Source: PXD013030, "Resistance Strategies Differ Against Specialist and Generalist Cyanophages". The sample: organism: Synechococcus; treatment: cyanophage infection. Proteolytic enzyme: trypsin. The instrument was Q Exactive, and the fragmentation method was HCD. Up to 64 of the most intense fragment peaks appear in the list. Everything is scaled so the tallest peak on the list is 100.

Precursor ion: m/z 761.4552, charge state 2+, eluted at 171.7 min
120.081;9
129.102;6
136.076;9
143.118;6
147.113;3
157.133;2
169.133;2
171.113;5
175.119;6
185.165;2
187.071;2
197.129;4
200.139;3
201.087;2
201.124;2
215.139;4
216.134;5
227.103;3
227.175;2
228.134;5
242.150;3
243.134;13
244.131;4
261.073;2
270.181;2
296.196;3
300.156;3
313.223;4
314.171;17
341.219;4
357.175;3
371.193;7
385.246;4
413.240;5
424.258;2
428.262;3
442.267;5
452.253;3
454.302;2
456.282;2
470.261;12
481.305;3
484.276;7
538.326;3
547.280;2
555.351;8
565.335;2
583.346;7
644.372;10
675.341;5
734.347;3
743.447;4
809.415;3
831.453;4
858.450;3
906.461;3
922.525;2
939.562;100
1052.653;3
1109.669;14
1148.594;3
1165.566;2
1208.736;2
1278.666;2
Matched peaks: 175.119 [y1+ +R] | 644.372 [y6+] | 743.447 [y7+ +V] | 939.562 [y9+ +PV] | 1052.653 [y10+ +I] | 1109.669 [y11+ +G] | 1208.736 [y12+ +V] | 243.134 [b2+ +LE] | 314.171 [b3+ +A] | 413.240 [b4+ +V] | 470.261 [b5+ +G] | 583.346 [b6+ +I] | 452.253 [b5-H2O+] | 565.335 [b6-H2O+] | 215.139 [a2+] | 385.246 [a4+] | 442.267 [a5+] | 555.351 [a6+] | 143.118 [int AV-CO] | 169.133 [int PV-CO] | 171.113 [int AV] | 197.129 [int PV] | 201.087 [int EA] | 228.134 [int AVG] | 270.181 [int VGI] | 296.196 [int PVV] | 300.156 [int EAV] | 341.219 [int AVGI] | 357.175 [int EAVG]
Best hit: LEAVGIPVVPITTGR (prob. 0.99)
Modified residues: none | Precursor mass error: +2.1 ppm | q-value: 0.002 | Neutral mass: 1520.896 Da